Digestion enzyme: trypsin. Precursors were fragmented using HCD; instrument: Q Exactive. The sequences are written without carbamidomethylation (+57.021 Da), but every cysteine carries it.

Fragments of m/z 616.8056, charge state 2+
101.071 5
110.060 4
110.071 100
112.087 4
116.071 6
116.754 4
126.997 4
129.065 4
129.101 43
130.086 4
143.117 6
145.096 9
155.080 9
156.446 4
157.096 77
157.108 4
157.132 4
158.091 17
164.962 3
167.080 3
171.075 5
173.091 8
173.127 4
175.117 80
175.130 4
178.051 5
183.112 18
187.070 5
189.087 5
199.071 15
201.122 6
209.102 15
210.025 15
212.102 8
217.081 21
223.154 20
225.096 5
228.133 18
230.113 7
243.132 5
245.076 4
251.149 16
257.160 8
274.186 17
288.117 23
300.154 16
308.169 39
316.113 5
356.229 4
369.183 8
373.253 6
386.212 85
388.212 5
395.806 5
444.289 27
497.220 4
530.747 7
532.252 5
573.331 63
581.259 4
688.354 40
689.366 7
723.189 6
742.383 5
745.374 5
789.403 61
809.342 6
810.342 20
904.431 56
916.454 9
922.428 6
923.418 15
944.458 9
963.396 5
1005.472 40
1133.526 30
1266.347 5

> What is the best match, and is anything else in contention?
{"VGATDTDEAVVR": "99%"}

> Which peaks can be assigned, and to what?
101.071 -> internal GA-CO | 112.087 -> imm(R-NH3) | 129.065 -> internal GA | 129.101 -> a2 | 145.096 -> internal AT-CO | 155.080 -> internal AT-H2O | 157.096 -> b2 | 157.108 -> y1-H2O | 158.091 -> y1-NH3 | 173.091 -> internal AT | 175.117 -> y1 | 189.087 -> internal TD-CO | 199.071 -> internal TD-H2O | 212.102 -> internal GAT-H2O | 217.081 -> internal TD | 228.133 -> b3 | 230.113 -> internal GAT | 245.076 -> internal DE | 257.160 -> y2-NH3 | 274.186 -> y2 | 288.117 -> internal ATD | 300.154 -> internal EAV | 316.113 -> internal DEA | 356.229 -> y3-NH3 | 373.253 -> y3 | 444.289 -> y4 | 573.331 -> y5 | 688.354 -> y6 | 789.403 -> y7 | 904.431 -> y8 | 1005.472 -> y9 | 1133.526 -> y11

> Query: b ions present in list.
b2 and b3.

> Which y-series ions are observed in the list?
y1, y2, y3, y4, y5, y6, y7, y8, y9 and y11.